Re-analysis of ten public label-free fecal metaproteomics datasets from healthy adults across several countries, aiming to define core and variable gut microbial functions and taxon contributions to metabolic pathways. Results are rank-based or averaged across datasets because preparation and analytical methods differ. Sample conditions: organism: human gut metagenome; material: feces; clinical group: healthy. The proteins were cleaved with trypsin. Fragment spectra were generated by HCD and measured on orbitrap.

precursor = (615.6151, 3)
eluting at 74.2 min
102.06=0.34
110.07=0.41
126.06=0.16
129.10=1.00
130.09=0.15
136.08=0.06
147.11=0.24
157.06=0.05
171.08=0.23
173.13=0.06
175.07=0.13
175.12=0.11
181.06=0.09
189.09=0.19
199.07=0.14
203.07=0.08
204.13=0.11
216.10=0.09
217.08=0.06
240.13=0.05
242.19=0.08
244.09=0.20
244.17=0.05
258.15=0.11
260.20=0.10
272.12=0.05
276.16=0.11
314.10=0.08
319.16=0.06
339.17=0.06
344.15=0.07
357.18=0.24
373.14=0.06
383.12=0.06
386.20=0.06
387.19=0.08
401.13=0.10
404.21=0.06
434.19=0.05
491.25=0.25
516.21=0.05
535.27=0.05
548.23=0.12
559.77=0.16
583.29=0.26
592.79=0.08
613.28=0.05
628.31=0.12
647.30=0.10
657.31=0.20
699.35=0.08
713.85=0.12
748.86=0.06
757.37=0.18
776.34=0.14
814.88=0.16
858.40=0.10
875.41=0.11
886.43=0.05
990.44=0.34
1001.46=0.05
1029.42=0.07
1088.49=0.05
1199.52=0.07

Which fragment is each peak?
147.11 y_1+, 276.16 y_2+, 404.21 y_3+, 491.25 y_4+, 628.31 y_5+, 699.35 y_6+, 535.27 y_9++, 592.79 y_10++, 657.31 y_11++, 713.85 y_12++, 757.37 y_13++, 814.88 y_14++, 858.40 y_15++, 217.08 b_2+, 129.10 y_1-H2O+, 130.09 y_1-NH3+, 258.15 y_2-H2O+, 386.20 y_3-H2O+, 387.19 y_3-NH3+, 748.86 y_13-NH3++, 199.07 b_2-H2O+, 314.10 b_3-H2O+, 401.13 b_4-H2O+, 1029.42 b_9-H2O+, 1199.52 b_11-H2O+, 776.34 b_14-H2O++, 102.06 a_1+, 189.09 a_2+, 175.07 internal SD-CO, 203.07 internal SD, 216.10 internal SQ, 516.21 internal EDRD, 110.07 immonium H

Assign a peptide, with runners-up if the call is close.
1. ESDSLEDRDVAHSQEK (almost certain, 99%)

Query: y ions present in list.
y1, y2, y3, y4, y5, y6, y9, y10, y11, y12, y13, y14 and y15.